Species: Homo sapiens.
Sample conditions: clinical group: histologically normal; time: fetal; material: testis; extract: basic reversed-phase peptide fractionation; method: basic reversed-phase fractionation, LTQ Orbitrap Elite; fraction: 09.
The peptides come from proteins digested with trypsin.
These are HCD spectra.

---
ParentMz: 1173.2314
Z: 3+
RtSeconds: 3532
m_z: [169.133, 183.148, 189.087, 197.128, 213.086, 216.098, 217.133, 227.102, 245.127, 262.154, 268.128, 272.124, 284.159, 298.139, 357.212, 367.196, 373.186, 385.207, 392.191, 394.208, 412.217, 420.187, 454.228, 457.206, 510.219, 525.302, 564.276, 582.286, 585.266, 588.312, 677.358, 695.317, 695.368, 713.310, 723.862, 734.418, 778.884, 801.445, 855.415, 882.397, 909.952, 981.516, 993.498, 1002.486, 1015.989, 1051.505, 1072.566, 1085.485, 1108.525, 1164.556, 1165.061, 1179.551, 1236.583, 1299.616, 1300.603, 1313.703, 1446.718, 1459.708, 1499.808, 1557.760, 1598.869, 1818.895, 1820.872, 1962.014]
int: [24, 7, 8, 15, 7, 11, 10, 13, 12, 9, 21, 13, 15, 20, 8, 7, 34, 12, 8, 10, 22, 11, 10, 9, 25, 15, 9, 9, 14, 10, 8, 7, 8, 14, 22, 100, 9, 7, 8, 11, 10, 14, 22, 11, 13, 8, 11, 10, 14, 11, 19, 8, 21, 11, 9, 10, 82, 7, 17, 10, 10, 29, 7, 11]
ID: STPVSQLGSADFPEAPDPFQPLGADSGDPFQSKK (very likely, 90%)
Elemental formula: C156H233N39O54; Calculated mass: 3516.6685 Da; Intensity explained: 74%; Organism: Homo sapiens; Measured neutral mass: 3516.672 Da
Ions assigned:
mz,ion
169.133,int. PV-CO
189.087,b2
197.128,int. PV
213.086,int. PD
216.098,int. SQ
217.133,int. FP-CO
227.102,int. PE
245.127,int. FP
268.128,b3-H2O
284.159,int. PVS
298.139,int. PEA
357.212,a4
367.196,b4-H2O
373.186,int. PFQ
385.207,b4
412.217,int. PVSQ
454.228,b5-H2O
457.206,int. PDPF
510.219,int. PEAPD
525.302,int. PVSQL
582.286,b6-H2O
585.266,int. PDPFQ
588.312,int. PFQSK
695.368,b7-H2O
723.862,y14++
734.418,y6
778.884,y15-H2O++
909.952,y17++
993.498,y9
1015.989,y19++
1051.505,y20++
1108.525,y10
1164.556,y22++
1165.061,y22++ isotope
1179.551,y11
1236.583,y12
1446.718,y14
1557.760,y15-NH3
1818.895,y17